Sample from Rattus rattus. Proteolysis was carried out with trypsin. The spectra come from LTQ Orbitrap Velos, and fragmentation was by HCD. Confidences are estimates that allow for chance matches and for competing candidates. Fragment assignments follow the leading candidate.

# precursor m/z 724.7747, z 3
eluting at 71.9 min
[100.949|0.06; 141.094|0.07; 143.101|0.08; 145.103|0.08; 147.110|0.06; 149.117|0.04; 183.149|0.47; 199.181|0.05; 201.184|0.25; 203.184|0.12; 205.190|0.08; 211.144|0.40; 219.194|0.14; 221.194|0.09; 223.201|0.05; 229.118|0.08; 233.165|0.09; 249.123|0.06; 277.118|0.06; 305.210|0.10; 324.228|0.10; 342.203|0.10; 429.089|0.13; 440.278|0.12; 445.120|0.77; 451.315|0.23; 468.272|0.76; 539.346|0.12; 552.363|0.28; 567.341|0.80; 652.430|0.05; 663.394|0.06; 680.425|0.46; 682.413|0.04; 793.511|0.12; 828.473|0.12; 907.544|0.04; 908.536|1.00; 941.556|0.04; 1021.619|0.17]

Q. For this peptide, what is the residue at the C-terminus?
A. Lysine, written K.

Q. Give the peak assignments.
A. 451.315 is y1+; 552.363 is y2+; 828.473 is y4+; 941.556 is y5+; 468.272 is b1+; 567.341 is b2+; 680.425 is b3+; 793.511 is b4+; 908.536 is b5+; 1021.619 is b6+; 663.394 is y3-H2O+; 440.278 is a1+; 539.346 is a2+; 652.430 is a3+; 183.149 is IP-CO internal; 211.144 is IP internal; 229.118 is LD internal; 249.123 is FE-CO internal; 277.118 is FE internal; 324.228 is IPL internal; 342.203 is ILD internal; 305.210 is cleaved tag

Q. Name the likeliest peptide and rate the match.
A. (itraq8)-YVILDIPLLFETK(itraq8)
Probability: 0.99
Lower-ranked matches: nothing close